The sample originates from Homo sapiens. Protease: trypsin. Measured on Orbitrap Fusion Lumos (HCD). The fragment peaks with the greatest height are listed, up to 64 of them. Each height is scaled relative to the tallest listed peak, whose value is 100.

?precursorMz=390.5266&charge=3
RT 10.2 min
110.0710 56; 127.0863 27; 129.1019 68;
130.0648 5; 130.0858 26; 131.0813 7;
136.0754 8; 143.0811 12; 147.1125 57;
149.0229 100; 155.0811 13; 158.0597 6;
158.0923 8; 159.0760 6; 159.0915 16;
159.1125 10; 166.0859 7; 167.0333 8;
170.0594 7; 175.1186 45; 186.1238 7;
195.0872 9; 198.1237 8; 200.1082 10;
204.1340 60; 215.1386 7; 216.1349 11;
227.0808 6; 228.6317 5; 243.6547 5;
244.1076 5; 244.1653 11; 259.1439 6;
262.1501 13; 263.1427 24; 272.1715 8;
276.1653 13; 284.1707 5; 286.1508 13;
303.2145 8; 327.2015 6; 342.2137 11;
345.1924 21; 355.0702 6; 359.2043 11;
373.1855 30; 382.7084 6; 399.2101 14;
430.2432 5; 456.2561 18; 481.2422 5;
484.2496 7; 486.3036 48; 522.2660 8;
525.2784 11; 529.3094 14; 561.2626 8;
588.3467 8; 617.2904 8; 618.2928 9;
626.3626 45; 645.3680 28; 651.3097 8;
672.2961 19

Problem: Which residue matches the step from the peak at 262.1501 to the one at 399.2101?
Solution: They sit 137.0600 apart, and that matches histidine (H) (residue mass 137.0589).

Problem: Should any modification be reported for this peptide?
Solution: No modification to report.

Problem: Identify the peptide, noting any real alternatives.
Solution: REPSSDVHSR (0.98)

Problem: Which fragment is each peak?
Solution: immonium H = 110.0710, y1-NH3 = 158.0923, y1 = 175.1186, y3++ = 200.1082, y2 = 262.1501, b2 = 286.1508, y3 = 399.2101, b6 = 672.2961

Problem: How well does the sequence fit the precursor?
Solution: Calculation gives m/z 390.5268, hence an error of -0.4 ppm.

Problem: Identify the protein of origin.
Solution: Nuclear cap-binding protein subunit 3 (NCBP3, Q53F19), residues 513 to 522.

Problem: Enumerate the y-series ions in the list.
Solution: y1, y2 and y3.